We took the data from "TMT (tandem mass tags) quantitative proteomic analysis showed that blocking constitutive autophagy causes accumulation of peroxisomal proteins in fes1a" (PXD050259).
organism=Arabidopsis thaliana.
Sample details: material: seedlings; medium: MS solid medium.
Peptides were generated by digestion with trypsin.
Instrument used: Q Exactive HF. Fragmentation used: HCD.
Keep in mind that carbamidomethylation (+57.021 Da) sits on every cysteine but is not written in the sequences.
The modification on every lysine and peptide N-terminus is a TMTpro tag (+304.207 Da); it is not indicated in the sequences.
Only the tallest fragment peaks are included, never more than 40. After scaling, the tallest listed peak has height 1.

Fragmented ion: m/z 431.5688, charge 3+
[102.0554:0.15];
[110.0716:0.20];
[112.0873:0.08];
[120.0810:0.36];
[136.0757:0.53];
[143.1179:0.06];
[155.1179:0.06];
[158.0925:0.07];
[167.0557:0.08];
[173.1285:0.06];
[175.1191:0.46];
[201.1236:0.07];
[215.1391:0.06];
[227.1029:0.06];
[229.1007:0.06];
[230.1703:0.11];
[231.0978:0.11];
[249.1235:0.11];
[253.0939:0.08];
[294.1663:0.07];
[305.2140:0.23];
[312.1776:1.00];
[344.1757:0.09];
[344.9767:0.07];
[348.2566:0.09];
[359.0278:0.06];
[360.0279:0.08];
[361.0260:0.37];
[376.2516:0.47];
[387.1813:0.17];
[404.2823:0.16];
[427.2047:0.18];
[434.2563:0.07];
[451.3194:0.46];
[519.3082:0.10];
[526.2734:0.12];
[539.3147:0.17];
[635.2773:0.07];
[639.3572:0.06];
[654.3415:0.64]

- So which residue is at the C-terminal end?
  Arginine, R.

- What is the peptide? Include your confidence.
  AYDLVDHR
Reliability: 99%

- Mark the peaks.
  175.12 (y1), 312.18 (y2), 427.20 (y3), 526.27 (y4), 639.36 (y5), 376.25 (b1), 539.31 (b2), 654.34 (b3), 158.09 (y1-NH3), 294.17 (y2-H2O), 348.26 (a1), 253.09 (int(DH)), 110.07 (imm(H)), 112.09 (imm(R-NH3)), 136.08 (imm(Y)), 305.21 (tag ion)

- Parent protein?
  Serine/threonine-protein kinase TOUSLED (TOUSLED, Q39238), residues 426 to 433.

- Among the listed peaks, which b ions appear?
  b1, b2 and b3.

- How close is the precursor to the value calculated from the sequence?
  Computed m/z 431.5688, giving 0.0 ppm error.

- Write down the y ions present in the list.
  y1, y2, y3, y4 and y5.